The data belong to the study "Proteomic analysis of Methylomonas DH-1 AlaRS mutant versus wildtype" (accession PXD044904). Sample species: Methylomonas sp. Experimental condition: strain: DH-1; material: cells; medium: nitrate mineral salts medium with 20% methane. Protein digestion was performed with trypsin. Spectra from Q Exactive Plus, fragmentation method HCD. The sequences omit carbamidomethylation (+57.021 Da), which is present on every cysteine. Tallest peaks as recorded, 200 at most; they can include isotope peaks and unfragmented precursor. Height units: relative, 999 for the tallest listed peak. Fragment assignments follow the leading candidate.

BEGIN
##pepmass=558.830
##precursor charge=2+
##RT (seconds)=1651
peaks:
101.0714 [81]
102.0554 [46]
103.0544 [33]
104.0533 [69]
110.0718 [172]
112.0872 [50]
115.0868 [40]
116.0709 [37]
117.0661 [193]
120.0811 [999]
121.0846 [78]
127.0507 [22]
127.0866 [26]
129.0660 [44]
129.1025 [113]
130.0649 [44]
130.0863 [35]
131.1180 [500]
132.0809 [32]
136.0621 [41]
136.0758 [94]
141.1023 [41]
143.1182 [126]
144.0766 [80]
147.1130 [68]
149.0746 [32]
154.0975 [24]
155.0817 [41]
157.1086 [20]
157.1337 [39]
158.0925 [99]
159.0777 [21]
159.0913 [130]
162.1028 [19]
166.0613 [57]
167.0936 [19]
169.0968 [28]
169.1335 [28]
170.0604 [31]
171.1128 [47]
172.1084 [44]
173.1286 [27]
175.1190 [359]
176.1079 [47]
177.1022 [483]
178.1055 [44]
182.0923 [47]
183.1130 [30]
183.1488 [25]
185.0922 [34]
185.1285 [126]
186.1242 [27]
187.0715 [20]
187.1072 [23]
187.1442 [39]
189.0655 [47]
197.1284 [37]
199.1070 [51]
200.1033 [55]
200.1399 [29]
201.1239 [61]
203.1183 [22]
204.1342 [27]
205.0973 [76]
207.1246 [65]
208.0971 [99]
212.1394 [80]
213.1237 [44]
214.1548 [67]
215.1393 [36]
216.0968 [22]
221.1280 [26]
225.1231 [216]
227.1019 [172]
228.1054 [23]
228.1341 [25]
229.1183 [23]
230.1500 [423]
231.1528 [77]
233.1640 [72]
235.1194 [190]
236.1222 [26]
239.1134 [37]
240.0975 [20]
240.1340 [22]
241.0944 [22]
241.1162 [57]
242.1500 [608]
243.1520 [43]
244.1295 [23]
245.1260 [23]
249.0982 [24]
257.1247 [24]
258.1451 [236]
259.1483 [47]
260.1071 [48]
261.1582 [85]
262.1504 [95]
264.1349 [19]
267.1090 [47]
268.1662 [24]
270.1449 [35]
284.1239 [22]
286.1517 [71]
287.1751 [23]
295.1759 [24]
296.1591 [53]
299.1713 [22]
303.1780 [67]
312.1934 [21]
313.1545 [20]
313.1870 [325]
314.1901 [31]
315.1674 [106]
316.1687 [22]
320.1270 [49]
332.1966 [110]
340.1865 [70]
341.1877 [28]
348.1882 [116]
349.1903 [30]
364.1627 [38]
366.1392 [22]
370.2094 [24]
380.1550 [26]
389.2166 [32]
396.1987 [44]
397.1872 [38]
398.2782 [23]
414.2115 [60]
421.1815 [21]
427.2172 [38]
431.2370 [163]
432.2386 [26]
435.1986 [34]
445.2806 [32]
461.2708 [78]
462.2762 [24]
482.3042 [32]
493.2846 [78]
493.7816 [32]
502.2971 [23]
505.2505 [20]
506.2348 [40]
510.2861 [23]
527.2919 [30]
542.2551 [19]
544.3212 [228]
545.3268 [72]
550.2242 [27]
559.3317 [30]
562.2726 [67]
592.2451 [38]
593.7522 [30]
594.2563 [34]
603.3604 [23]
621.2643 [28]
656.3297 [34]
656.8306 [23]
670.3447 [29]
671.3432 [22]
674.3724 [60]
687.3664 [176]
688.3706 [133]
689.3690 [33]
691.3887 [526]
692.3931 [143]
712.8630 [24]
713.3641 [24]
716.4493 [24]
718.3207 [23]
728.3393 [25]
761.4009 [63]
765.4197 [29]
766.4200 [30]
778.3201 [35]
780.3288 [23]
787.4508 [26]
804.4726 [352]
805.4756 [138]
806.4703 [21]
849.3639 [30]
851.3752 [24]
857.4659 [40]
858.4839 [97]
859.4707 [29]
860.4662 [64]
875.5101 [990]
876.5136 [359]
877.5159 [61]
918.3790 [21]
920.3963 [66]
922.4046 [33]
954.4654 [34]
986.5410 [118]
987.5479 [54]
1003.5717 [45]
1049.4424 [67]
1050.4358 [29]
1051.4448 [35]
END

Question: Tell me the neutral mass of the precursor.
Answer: Taking the proton mass 1.00728 off the m/z and then multiplying by 2 gives 1115.645 Da.

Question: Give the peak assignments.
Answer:
| m/z | ion |
|---|---|
| 101.0714 | Imm-Q |
| 112.0872 | Imm-R-17 |
| 120.0811 | Imm-F |
| 121.0846 | Imm-F 13C |
| 157.1086 | y1-18 |
| 157.1337 | AL-28 internal |
| 158.0925 | y1-17 |
| 172.1084 | QA-28 internal |
| 175.1190 | y1 |
| 185.1285 | AL internal |
| 200.1033 | QA internal |
| 214.1548 | a2 |
| 225.1231 | b2-17 |
| 233.1640 | LF-28 internal |
| 242.1500 | b2 |
| 243.1520 | b2 13C |
| 257.1247 | QQ internal |
| 261.1582 | LF internal |
| 286.1517 | y2-17 |
| 295.1759 | b3-18 |
| 296.1591 | b3-17 |
| 303.1780 | y2 |
| 313.1870 | b3 |
| 314.1901 | b3 13C |
| 332.1966 | ALF internal |
| 370.2094 | IQQ internal |
| 389.2166 | FIQ internal |
| 414.2115 | y3-17 |
| 431.2370 | y3 |
| 432.2386 | y3 13C |
| 445.2806 | ALFI internal |
| 527.2919 | y4-17 |
| 544.3212 | y4 |
| 545.3268 | y4 13C |
| 691.3887 | y5 |
| 692.3931 | y5 13C |
| 787.4508 | y6-17 |
| 804.4726 | y6 |
| 805.4756 | y6 13C |
| 858.4839 | y7-17 |
| 875.5101 | y7 |
| 876.5136 | y7 13C |
| 877.5159 | y7 13C2 |
| 986.5410 | y8-17 |
| 987.5479 | y8-17 13C |
| 1003.5717 | y8 |

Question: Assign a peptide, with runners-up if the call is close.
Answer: LQALFIQQR
Estimated probability: 99%

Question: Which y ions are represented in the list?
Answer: y1, y2, y3, y4, y5, y6, y7 and y8.

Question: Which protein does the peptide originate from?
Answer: FAD:protein FMN transferase (A1507_02070, A0A177N371, Methylomonas koyamae), residues 313 to 321; it is shared, with other genes numbering 1.

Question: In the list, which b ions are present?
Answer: b2 and b3.

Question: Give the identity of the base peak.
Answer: What appears at m/z 120.0811 is Imm-F, namely the immonium ion of phenylalanine.